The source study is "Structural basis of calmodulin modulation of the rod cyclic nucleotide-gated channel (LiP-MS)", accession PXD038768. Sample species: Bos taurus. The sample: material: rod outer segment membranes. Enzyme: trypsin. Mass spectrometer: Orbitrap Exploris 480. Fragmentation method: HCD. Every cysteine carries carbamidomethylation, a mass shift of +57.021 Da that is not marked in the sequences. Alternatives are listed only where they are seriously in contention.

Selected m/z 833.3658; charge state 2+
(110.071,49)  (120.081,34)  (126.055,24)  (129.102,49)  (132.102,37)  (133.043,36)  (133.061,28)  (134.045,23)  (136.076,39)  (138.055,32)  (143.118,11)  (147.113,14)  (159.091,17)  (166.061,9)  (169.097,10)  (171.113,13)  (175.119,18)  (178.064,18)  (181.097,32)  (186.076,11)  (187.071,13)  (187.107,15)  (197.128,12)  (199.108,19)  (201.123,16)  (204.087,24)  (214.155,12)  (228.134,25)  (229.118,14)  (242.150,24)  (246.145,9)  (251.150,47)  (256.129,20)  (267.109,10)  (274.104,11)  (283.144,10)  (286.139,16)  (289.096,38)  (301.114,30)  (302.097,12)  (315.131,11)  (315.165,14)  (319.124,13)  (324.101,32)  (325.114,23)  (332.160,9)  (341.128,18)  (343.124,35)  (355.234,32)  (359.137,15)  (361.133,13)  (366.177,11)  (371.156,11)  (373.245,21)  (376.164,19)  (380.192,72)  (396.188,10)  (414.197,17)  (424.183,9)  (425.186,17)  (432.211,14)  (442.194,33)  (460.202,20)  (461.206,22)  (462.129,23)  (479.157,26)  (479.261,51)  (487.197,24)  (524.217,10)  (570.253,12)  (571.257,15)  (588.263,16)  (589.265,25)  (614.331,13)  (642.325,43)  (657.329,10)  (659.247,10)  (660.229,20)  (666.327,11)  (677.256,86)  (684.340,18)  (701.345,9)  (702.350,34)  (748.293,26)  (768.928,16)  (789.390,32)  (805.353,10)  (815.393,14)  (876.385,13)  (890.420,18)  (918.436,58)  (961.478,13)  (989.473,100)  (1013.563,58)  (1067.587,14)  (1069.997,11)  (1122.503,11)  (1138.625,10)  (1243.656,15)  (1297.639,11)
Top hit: LHEVYFEAPTCQGD
Probability: 0.99
PTMs: only the fixed ones
Calculated monoisotopic mass: 1664.7141 Da
Share of listed intensity explained: 41%
Backbone bonds with an ion: 10 of 13
Neutral mass: 1664.717 Da
Peptide ends: one end was not made by the enzyme
Stretches of unproven order: L1-H2, P9-T10, Q12-G13
Peak labels: 134.045 (y1), 319.124 (y3), 479.157 (y4), 677.256 (y6), 748.293 (y7), 251.150 (b2), 380.192 (b3), 479.261 (b4), 642.325 (b5), 789.390 (b6), 918.436 (b7), 989.473 (b8), 301.114 (y3-H2O), 302.097 (y3-NH3), 462.129 (y4-NH3), 659.247 (y6-H2O), 660.229 (y6-NH3), 614.331 (a5), 961.478 (a8), 341.128 (internal PTC-H2O), 359.137 (internal PTC), 366.177 (internal HEV), 487.197 (internal PTCQ), 110.071 (immonium H), 120.081 (immonium F), 133.043 (immonium C(cam)), 136.076 (immonium Y)